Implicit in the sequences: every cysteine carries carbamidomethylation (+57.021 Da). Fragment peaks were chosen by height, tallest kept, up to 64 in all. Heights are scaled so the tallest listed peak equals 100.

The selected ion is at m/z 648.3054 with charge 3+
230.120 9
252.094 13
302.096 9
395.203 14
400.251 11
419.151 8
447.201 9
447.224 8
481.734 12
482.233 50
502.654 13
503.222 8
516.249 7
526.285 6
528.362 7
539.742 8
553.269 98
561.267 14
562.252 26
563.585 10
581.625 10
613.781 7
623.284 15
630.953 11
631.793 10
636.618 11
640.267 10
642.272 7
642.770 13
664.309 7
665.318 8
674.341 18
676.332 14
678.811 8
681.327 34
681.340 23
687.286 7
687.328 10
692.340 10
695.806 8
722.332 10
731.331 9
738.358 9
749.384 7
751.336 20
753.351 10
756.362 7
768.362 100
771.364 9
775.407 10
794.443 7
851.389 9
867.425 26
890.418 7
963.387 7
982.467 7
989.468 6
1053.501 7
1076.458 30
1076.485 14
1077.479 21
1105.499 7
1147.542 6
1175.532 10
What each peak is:
- y3 +GYR, 395.203
- y4 +S, 482.233
- y5 +A, 553.269
- y6 +Q, 681.327
- y7 +S, 768.362
- y8 +V, 867.425
- y9 +D, 982.467
- y10 +A, 1053.501
- b6, 674.341
- b8 +TD, 890.418
- b10 +AD, 1076.485
- b11 +V, 1175.532
- b12++ +S, 631.793
- b14++ +QA, 731.331
- y6-NH3, 664.309
- y7-NH3, 751.336
- b12-NH3++, 623.284
- b14-H2O++, 722.332
- a11, 1147.542
- int(DAD), 302.096
ID: KTTN(+0.98)DITDADVSQASGYR 90%
Molecular formula: C79H127N23O34
Mass error: +1.4 ppm
Share of listed intensity explained: 50%
Bond coverage: 9 of 17
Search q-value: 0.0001
Order taken from the database: K1-I6, T7-D8, G16-R18

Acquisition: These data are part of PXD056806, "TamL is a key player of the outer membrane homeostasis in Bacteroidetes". Source species: Flavobacterium johnsoniae. Recorded for this sample: medium: CYE medium. The digest was prepared with trypsin. Analysis was carried out on timsTOF Pro.